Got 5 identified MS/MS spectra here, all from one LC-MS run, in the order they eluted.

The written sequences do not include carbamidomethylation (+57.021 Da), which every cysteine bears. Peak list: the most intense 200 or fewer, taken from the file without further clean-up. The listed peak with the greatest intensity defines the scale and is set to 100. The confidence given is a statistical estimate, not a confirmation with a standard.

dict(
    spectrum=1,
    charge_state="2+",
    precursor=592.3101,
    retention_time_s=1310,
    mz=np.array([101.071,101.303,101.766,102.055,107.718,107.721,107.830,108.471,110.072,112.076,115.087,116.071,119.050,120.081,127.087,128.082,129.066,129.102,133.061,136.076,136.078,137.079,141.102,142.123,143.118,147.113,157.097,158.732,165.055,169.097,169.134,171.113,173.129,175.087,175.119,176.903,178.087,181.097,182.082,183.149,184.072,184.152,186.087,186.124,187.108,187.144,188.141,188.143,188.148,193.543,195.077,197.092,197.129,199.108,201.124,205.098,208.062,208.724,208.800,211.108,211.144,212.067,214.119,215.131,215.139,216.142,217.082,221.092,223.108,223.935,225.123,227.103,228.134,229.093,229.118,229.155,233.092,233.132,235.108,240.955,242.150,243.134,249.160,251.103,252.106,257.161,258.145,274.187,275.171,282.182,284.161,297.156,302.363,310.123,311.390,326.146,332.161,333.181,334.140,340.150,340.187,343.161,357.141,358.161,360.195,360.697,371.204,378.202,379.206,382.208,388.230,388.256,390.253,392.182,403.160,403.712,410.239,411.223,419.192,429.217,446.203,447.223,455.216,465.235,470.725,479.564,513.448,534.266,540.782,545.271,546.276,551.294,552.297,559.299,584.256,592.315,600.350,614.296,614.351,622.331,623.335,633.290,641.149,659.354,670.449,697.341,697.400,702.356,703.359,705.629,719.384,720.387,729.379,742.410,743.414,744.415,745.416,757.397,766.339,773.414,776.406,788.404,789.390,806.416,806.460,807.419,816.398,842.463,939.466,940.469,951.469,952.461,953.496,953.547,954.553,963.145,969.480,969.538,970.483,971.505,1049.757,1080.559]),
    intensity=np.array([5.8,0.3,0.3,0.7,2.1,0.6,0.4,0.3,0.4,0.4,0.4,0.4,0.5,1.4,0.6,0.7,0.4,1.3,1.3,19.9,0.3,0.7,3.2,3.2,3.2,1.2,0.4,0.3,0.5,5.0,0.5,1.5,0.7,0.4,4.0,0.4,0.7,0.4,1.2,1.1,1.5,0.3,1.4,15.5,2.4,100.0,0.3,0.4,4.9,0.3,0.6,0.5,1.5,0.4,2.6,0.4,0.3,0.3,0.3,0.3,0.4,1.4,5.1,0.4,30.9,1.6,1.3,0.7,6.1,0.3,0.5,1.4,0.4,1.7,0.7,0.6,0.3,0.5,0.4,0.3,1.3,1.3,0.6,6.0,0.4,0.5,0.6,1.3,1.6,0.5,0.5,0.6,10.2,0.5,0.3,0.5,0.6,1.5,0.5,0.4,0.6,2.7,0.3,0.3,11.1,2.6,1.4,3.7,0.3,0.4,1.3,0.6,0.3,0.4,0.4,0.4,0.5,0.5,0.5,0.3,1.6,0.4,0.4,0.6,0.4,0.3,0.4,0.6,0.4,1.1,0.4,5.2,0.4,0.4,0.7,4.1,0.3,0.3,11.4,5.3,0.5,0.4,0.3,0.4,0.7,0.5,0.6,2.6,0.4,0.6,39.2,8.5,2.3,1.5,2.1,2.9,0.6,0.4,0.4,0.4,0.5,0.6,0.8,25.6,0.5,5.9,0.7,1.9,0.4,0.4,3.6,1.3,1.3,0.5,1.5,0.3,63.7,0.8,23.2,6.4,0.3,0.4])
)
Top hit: TIYSPAYNVR (very strong, 99%)
Chemical formula: C54H82N14O16
Intensity explained: 75%
Bonds covered: 8 of 9
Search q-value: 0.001
Protein match: Novel lipoprotein homolog (nlpD, Q9S4T2)
Position in protein: 115-124
Precursor neutral mass: 1182.606 Da
Peaks accounted for:
imm. Y 136.076
imm. Y 13C 137.079
internal PA-28 141.102
internal PA 169.097
y1 175.119
internal NV-28 186.124
a2 187.144
a2 13C 188.148
b2-18 197.129
internal NV 214.119
b2 215.139
b2 13C 216.142
internal YS-28 223.108
internal YS-18 233.092
internal AY 235.108
internal YS 251.103
internal YS 13C 252.106
y2-17 257.161
y2 274.187
internal PAY 332.161
y6^2+ 360.195
y6^2+ 13C 360.697
y3-17 371.204
b3 378.202
b3 13C 379.206
y3 388.230
y7^2+ 403.712
internal YSPA 419.192
internal PAYN 446.203
b4-18 447.223
b4 465.235
y4-17 534.266
internal PAYNV 545.271
internal PAYNV 13C 546.276
y4 551.294
y4 13C 552.297
y5 622.331
y5 13C 623.335
y6-17 702.356
y6-17 13C 703.359
y6 719.384
y6 13C 720.387
y7-18 788.404
y7-17 789.390
y7 806.416
y7 13C 807.419
y8-18 951.469
y8 969.480
y8 13C 970.483

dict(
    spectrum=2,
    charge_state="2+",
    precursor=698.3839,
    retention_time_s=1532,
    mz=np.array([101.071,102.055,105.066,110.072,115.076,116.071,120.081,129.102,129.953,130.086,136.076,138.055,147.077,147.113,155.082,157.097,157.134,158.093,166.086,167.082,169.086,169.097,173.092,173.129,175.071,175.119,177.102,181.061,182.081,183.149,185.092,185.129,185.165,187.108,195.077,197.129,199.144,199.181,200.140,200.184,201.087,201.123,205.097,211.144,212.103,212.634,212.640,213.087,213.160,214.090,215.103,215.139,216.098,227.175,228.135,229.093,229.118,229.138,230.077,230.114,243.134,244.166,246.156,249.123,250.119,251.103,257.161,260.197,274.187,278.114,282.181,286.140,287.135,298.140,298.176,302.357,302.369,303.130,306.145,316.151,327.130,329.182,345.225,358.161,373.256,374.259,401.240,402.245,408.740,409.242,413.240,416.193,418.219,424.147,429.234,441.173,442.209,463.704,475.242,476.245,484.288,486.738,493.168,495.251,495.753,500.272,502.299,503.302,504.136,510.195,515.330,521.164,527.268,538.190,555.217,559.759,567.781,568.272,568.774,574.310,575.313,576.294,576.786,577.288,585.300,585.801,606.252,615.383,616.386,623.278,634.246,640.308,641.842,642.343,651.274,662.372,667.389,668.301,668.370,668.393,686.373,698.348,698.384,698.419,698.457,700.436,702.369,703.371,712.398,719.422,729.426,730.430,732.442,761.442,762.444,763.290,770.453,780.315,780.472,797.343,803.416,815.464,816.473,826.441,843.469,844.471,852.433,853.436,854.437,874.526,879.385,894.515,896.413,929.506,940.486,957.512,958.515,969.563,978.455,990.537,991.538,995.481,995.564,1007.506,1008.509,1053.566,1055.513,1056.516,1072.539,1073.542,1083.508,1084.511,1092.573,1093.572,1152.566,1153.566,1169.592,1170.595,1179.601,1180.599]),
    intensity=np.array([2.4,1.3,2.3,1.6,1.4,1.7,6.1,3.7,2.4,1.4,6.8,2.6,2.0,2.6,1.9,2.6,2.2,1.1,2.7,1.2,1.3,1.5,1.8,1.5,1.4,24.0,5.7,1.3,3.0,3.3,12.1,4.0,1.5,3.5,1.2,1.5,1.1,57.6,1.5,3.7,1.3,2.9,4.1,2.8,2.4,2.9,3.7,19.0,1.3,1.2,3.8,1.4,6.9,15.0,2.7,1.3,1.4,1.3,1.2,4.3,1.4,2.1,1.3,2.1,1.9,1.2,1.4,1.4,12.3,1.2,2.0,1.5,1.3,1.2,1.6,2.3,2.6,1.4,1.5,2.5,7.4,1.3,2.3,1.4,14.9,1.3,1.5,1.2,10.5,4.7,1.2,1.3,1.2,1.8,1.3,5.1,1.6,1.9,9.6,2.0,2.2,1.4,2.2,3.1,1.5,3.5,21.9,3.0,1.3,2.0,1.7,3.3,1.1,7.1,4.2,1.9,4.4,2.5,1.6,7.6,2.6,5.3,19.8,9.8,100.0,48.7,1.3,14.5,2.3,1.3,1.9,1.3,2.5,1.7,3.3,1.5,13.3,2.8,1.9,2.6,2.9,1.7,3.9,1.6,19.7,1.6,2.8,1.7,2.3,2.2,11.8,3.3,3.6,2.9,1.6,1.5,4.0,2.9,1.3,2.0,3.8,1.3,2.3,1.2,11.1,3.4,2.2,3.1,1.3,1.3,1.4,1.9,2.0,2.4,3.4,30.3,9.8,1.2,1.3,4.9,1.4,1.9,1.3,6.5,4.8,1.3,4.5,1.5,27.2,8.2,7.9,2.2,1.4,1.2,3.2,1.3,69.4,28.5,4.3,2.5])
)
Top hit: IIPDNNNLEVVR (very strong, 99%)
Chemical formula: C60H102N18O20
Intensity explained: 63%
Bonds covered: 11 of 11
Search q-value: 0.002
Precursor neutral mass: 1394.753 Da
Peaks accounted for:
imm. E 102.055
y1-17 158.093
y1 175.119
internal IP-28 183.149
internal PD-28 185.092
internal VV 199.144
a2 199.181
internal NL-28 200.140
a2 13C 200.184
internal EV-28 201.123
internal IP 211.144
internal PD 213.087
internal PD 13C 214.090
internal LE-28 215.139
b2 227.175
internal NL 228.135
internal NN 229.093
internal EV 229.118
internal DN 230.077
internal LE 243.134
y2-17 257.161
y2 274.187
internal PDN 327.130
y3 373.256
y3 13C 374.259
internal PDNN 441.173
y4-18 484.288
y4 502.299
y4 13C 503.302
internal PDNNN 555.217
y10-18^2+ 576.294
y10-17^2+ 576.786
y10-17^2+ 13C 577.288
y10^2+ 585.300
y10^2+ 13C 585.801
y5 615.383
y5 13C 616.386
y11^2+ 641.842
y11^2+ 13C 642.343
internal PDNNNL 668.301
prec^2+ 698.384
y6-17 712.398
y6 729.426
y6 13C 730.430
y7-17 826.441
y7 843.469
y7 13C 844.471
y8-17 940.486
y8 957.512
y8 13C 958.515
y9-17 1055.513
y9-17 13C 1056.516
y9 1072.539
y9 13C 1073.542
y10-17 1152.566
y10-17 13C 1153.566
y10 1169.592
y10 13C 1170.595

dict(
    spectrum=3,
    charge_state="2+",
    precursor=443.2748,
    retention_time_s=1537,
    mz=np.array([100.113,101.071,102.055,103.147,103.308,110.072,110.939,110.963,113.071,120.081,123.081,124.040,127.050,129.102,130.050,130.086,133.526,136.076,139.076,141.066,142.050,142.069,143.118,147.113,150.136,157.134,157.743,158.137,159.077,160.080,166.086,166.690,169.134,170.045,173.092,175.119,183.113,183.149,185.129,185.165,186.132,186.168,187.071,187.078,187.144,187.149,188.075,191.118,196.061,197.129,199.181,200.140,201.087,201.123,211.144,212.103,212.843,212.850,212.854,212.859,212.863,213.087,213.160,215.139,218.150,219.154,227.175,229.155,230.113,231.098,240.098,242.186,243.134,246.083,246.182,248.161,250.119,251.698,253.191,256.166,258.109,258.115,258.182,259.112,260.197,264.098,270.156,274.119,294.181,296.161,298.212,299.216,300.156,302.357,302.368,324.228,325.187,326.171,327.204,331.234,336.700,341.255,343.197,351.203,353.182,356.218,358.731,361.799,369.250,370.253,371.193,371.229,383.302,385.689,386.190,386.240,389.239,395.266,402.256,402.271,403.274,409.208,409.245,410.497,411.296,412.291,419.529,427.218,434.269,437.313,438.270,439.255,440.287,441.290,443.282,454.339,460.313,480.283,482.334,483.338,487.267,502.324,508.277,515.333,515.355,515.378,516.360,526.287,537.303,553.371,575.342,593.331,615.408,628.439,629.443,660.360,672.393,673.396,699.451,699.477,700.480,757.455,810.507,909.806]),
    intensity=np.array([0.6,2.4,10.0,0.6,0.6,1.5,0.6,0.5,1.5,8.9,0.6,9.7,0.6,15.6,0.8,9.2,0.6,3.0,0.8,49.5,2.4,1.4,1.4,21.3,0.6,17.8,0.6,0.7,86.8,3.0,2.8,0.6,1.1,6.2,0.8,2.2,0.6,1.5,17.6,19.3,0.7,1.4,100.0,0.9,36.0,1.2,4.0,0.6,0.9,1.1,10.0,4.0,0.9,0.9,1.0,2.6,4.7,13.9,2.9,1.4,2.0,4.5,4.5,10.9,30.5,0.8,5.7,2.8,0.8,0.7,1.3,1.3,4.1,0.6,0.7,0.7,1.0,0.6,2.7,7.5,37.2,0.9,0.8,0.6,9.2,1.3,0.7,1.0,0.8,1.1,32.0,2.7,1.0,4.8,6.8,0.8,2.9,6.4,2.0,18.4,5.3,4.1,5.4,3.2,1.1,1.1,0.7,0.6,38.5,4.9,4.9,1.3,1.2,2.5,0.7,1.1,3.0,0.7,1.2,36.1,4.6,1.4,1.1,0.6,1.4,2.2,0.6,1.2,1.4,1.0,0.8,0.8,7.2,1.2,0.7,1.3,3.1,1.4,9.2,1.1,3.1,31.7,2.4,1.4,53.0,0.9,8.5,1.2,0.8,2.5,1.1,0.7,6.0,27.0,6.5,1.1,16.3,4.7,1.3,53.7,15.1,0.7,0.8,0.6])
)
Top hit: GEALIAIAK (very strong, 99%)
Chemical formula: C40H72N10O12
Intensity explained: 63%
Bonds covered: 7 of 8
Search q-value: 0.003
Protein match: ATP-dependent Clp protease ATP-binding subunit ClpX (clpX, Q5ZUE0)
Position in protein: 350-358
Precursor neutral mass: 884.535 Da
Peaks accounted for:
imm. E 102.055
y1-18 129.102
y1-17 130.086
y1 147.113
internal AL-28 157.134
internal AL-28 13C 158.137
a2 159.077
a2 13C 160.080
internal EA-28 173.092
internal AL 185.129
internal AL 13C 186.132
b2 187.071
internal LI-28 199.181
y2-18 200.140
internal EA 201.087
y2-17 201.123
y2 218.150
y2 13C 219.154
internal LI 227.175
a3 230.113
b3-18 240.098
internal AIA 256.166
b3 258.109
y5^2+ 258.182
b3 13C 259.112
internal ALI 298.212
internal ALI 13C 299.216
y3 331.234
a4 343.197
b4-18 353.182
internal ALIA 369.250
internal ALIA 13C 370.253
b4 371.193
y4 402.271
y4 13C 403.274
internal LIAI 411.296
prec-18^2+ 434.269
y5 515.355
y5 13C 516.360
b6-18 537.303
y6 628.439
y6 13C 629.443
y7 699.477
y7 13C 700.480
y8-18 810.507

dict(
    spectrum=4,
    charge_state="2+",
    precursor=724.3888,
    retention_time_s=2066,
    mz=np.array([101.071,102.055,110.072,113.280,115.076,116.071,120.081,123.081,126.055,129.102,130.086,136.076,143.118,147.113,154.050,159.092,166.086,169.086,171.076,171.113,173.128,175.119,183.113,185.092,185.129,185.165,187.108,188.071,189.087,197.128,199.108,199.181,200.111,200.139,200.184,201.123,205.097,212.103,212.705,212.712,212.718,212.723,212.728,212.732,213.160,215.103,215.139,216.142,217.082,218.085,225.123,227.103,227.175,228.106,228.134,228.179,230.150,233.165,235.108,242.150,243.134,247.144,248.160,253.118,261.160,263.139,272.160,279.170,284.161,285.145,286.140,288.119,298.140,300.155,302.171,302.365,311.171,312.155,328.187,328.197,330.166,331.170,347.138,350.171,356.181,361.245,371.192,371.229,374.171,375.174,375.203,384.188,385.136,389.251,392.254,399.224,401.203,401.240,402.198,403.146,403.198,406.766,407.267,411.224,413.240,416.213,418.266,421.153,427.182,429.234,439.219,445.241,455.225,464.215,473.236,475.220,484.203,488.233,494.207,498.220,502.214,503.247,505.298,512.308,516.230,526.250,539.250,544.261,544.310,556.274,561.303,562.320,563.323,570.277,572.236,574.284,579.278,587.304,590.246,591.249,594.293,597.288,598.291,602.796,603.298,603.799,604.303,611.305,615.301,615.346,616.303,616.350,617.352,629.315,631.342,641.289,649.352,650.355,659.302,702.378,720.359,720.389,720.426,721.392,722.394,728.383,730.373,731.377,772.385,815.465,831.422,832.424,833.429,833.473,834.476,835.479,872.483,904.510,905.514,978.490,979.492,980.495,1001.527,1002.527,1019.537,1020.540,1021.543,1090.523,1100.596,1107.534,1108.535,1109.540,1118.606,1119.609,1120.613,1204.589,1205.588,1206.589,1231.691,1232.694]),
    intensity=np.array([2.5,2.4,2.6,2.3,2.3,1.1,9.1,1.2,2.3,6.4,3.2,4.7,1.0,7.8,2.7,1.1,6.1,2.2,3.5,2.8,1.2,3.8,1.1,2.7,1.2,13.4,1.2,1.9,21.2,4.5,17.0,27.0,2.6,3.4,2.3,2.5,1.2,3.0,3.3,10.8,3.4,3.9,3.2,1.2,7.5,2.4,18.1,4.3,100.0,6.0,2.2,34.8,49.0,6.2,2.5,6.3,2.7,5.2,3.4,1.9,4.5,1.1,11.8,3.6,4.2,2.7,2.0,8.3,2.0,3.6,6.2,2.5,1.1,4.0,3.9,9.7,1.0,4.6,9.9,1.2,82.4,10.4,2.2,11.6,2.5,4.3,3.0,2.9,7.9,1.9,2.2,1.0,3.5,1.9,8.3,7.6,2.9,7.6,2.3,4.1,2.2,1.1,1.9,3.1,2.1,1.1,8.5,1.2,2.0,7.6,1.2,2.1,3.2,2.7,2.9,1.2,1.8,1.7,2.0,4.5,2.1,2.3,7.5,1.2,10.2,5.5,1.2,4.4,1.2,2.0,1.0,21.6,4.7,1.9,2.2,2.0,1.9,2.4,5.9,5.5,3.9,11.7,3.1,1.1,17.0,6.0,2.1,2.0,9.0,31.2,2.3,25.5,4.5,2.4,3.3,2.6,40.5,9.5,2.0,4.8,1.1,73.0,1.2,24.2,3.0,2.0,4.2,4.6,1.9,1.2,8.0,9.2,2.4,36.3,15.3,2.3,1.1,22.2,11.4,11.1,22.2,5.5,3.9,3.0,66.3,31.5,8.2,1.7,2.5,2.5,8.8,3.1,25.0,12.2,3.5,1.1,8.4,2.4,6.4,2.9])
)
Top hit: SELVDAIASGSGLTK (very strong, 99%)
Chemical formula: C61H106N16O24
Intensity explained: 59%
Bonds covered: 13 of 14
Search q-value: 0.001
Precursor neutral mass: 1446.763 Da
Peaks accounted for:
imm. E 102.055
y1-18 129.102
y1-17 130.086
internal GL-28 143.118
y1 147.113
internal GL 171.113
internal AI 185.129
internal LV-28 185.165
internal VD-28 187.108
a2 189.087
internal LT-18 197.128
internal LV 213.160
internal VD 215.103
internal LT 215.139
internal LT 13C 216.142
b2 217.082
b2 13C 218.085
internal EL-18 225.123
y2-18 230.150
internal EL 243.134
y2 248.160
internal IAS 272.160
internal VDA 286.140
internal DAI 300.155
a3 302.171
b3-18 312.155
internal LVD 328.187
b3 330.166
b3 13C 331.170
y3 361.245
internal DAIA 371.192
internal LVDA 399.224
y4-17 401.240
b4-18 411.224
y4 418.266
b4 429.234
y5 505.298
b5-18 526.250
b5 544.261
y6-18 544.310
y6 562.320
y6 13C 563.323
a6 587.304
b6-18 597.288
b6-18 13C 598.291
b6 615.301
b6 13C 616.303
y7-18 631.342
y7 649.352
y7 13C 650.355
y8-18 702.378
y8 720.389
y8 13C 721.392
y8 13C2 722.394
b7 728.383
y9-18 815.465
y9 833.473
y9 13C 834.476
y9 13C2 835.479
y10 904.510
y10 13C 905.514
y11-18 1001.527
y11-18 13C 1002.527
y11 1019.537
y11 13C 1020.540
y11 13C2 1021.543
y12-18 1100.596
y12 1118.606
y12 13C 1119.609
y12 13C2 1120.613
y13 1231.691
y13 13C 1232.694

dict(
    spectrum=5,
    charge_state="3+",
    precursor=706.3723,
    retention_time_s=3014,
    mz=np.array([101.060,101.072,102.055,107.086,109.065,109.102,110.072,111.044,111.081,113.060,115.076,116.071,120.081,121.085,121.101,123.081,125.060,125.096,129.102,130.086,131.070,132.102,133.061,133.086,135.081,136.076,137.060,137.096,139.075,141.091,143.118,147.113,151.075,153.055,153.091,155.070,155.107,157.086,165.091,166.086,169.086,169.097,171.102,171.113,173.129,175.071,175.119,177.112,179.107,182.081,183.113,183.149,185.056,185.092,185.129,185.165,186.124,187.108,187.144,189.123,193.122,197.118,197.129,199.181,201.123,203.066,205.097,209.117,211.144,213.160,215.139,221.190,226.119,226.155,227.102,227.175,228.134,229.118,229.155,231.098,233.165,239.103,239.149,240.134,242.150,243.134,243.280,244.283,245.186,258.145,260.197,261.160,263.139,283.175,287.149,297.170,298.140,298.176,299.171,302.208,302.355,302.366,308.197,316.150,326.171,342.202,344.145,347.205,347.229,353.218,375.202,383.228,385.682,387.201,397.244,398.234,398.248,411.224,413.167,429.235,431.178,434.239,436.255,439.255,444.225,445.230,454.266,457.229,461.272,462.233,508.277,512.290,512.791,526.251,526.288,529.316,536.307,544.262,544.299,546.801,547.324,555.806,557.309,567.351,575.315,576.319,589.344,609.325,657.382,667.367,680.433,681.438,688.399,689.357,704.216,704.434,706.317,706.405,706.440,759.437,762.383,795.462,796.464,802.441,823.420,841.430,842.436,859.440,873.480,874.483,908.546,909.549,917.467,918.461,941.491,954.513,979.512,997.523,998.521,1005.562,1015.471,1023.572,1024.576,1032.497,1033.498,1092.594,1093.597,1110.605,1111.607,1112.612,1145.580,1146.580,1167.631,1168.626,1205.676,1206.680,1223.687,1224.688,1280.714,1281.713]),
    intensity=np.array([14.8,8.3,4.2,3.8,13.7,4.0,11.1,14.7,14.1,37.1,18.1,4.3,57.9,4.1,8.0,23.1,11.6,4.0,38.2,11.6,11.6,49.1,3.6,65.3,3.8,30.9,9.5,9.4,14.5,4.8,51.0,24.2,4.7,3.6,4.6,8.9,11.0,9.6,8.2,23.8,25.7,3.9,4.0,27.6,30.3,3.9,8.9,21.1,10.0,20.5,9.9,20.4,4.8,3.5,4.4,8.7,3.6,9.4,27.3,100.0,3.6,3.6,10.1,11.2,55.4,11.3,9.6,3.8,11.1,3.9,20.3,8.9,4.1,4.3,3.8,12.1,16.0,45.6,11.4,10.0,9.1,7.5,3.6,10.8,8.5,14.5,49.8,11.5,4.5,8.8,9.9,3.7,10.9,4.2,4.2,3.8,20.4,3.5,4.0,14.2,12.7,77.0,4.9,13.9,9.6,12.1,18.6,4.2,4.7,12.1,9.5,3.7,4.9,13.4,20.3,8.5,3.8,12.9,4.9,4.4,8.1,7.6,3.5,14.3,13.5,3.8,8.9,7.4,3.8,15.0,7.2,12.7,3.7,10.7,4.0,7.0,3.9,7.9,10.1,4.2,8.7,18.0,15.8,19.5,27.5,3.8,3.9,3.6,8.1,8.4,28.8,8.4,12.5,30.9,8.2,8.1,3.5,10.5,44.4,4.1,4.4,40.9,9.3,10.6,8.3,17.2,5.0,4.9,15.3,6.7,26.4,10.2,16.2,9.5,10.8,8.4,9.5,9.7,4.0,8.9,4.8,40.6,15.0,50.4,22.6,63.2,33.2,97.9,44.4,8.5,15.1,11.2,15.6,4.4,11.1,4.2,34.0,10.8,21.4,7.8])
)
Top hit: LTTEVLDSIIDDLNNNSIK (strong, 90%)
Chemical formula: C90H153N23O35
Intensity explained: 14%
Bonds covered: 14 of 18
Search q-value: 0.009
Precursor neutral mass: 2116.095 Da
Peaks accounted for:
imm. E 102.055
y1-18 129.102
y1-17 130.086
y1 147.113
a2 187.144
b2-18 197.129
b2 215.139
y2 260.197
y3 347.229
y4 461.272
b5-18 526.288
b5 544.299
y5-18 557.309
y5 575.315
y5 13C 576.319
b6 657.382
y6 689.357
y7 802.441
b8-18 841.430
b8-18 13C 842.436
b8 859.440
y8 917.467
b9-18 954.513
y9-17 1015.471
y9 1032.497
y9 13C 1033.498
y10 1145.580
y10 13C 1146.580

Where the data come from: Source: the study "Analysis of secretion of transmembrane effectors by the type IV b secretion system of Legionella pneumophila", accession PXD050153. The biological source of the sample is Legionella pneumophila. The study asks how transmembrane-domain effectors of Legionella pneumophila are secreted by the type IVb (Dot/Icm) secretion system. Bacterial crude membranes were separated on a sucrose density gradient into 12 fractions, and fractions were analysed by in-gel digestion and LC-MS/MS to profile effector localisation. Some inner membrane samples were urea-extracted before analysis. Proteins were cut into peptides with trypsin. Data were collected with HCD fragmentation on Q Exactive.